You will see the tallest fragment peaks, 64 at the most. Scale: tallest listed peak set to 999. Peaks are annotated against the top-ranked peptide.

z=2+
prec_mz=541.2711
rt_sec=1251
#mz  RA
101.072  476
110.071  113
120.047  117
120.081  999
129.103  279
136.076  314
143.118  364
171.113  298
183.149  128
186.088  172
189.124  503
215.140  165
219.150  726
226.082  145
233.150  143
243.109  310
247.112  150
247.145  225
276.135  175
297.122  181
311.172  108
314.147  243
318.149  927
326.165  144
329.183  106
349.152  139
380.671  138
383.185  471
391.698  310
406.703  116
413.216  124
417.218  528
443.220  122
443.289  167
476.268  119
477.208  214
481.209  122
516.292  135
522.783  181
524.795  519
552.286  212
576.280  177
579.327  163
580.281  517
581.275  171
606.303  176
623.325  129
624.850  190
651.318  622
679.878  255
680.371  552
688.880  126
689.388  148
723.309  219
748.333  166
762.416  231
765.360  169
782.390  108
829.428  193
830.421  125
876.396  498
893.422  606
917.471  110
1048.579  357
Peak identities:
189.12: y2 +VA
171.11: b2 +GL
318.15: b3 +M(ox)
417.22: b4 +V
580.28: b5 +Y
651.32: b6 +A
765.36: b7 +N
893.42: b8 +Q
413.22: y4-H2O
748.33: b7-NH3
876.40: b8-NH3
143.12: a2
552.29: a5
623.33: a6
314.15: int. ANQ
349.15: int. YAN
477.21: int. YANQ
481.21: int. M(ox)VYA
101.07: immonium Q
136.08: immonium Y
Peptide call: GLM(ox)VYANQVA
Estimated confidence: high, 99%
Close rivals: none
Monoisotopic mass: 1080.5274 Da
Intensity explained: 42%
Protein's organism: Homo sapiens
Cleavage: one end was not made by the enzyme

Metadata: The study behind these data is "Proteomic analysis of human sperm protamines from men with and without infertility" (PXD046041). The specimen is from Homo sapiens. The sample: material: sperm; extract: acid-extracted protamines, gel bands of protamine 1 and 2. Protease used: trypsin. Instrument for these spectra: Orbitrap Fusion Lumos.